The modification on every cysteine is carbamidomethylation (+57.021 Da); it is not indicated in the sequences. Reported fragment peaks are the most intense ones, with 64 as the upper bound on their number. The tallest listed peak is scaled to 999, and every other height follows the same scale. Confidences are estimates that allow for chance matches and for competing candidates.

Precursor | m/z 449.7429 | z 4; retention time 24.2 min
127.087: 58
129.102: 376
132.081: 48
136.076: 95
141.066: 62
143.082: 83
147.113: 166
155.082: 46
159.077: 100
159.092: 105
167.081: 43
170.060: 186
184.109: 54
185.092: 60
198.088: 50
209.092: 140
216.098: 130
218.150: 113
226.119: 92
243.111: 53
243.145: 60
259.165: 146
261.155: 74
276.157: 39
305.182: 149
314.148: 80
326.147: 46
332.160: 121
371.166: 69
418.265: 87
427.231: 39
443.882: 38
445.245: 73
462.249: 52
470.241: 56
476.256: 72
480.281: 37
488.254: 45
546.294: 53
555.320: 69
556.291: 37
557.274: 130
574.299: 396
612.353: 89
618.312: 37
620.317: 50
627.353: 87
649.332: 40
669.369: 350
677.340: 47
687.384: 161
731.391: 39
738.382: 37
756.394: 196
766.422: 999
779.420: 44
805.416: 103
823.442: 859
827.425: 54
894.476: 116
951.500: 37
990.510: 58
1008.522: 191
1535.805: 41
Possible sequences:
1) NKPSFLTGGAGPGGHLSAK (firm)
Mods: none | Chemical formula: C79H126N24O24 | Matched intensity: 74% | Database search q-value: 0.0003 | Protein: Actin-related protein 3 (SMACR_02441, A0A8S8ZND9) | Neutral mass: 1794.942 Da | Specificity: one end was not made by the enzyme | Residues whose order the peaks leave open: N1-K2, P3-S4
Fragment matches: 766.422 is y8, 823.442 is y9, 574.299 is b5, 129.102 is y1-H2O, 669.369 is y7, 1008.522 is y12, 147.113 is y1, 687.384 is b6, 305.182 is y3, 216.098 is internal-TGG, 557.274 is b5-NH3, 332.160 is internal-PSF, 894.476 is y10, 218.150 is y2, 159.077 is internal-TG, 226.119 is b2-NH3, 612.353 is y6, 418.265 is y4, 314.148 is internal-PSF-H2O, 445.245 is prec-H2O^4, 476.256 is y11^2, 555.320 is y5, 141.066 is internal-TG-H2O, 185.092 is internal-PS, 243.145 is b2, 990.510 is y12-H2O, 127.087 is internal-GP-CO, 546.294 is internal-PSFLT, 243.111 is internal-GGAG, 462.249 is internal-PGGHL, 198.088 is internal-TGG-H2O, 155.082 is internal-GP, 167.081 is internal-PS-H2O, 1535.805 is y17-H2O, 427.231 is b4, 556.291 is b5-H2O, 951.500 is y11

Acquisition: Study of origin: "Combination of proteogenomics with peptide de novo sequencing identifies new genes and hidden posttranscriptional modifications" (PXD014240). The specimen is from Sordaria macrospora. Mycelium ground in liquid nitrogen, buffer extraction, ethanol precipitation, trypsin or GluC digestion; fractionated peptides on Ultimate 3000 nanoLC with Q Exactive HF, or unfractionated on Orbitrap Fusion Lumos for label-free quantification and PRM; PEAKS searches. Digest: trypsin.